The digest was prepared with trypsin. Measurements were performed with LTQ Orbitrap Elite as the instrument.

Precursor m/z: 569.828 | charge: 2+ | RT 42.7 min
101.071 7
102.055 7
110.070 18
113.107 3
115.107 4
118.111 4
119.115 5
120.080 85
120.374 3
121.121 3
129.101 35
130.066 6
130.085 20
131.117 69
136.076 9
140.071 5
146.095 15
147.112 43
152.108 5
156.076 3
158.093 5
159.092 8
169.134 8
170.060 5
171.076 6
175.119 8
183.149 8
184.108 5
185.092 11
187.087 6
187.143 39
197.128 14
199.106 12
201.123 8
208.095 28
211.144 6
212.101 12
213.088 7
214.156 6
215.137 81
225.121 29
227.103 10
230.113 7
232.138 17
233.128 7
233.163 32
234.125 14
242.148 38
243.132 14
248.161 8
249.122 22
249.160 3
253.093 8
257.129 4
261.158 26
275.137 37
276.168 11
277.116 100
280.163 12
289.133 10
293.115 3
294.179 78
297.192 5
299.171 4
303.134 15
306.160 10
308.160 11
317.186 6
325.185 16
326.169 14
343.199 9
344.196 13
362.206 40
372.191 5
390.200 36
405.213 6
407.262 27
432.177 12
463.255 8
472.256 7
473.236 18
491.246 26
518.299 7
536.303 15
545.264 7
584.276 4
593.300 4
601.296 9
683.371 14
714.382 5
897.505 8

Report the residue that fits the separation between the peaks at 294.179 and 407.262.
Between the peaks lies a gap of 113.083, matching leucine or isoleucine (L/I), for which the residue mass is 113.084.

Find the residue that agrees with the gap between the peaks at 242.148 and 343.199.
The spacing comes out at 101.051. That corresponds to threonine (T), residue mass 101.048.

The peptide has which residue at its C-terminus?
It is lysine (K).

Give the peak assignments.
immonium F at 120.080, y2 at 294.179, y1 at 147.112, int TLF at 362.206, b2 at 242.148, int LFE at 390.200, y1-H2O at 129.101, b2-NH3 at 225.121, y3 at 407.262, int TLFE at 491.246, y1-NH3 at 130.085, b3-H2O at 325.185, y4 at 536.303, b3-NH3 at 326.169, y5 at 683.371, int TLF-H2O at 344.196, y2-H2O at 276.168, b3 at 343.199, y7 at 897.505, immonium E at 102.055, immonium Q at 101.071, a2 at 214.156, b6-H2O at 714.382, int LFE-H2O at 372.191

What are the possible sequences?
LQTLFEIFK (prob. 99%)

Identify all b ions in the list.
b2 and b3.

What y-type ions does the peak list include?
y1, y2, y3, y4, y5 and y7.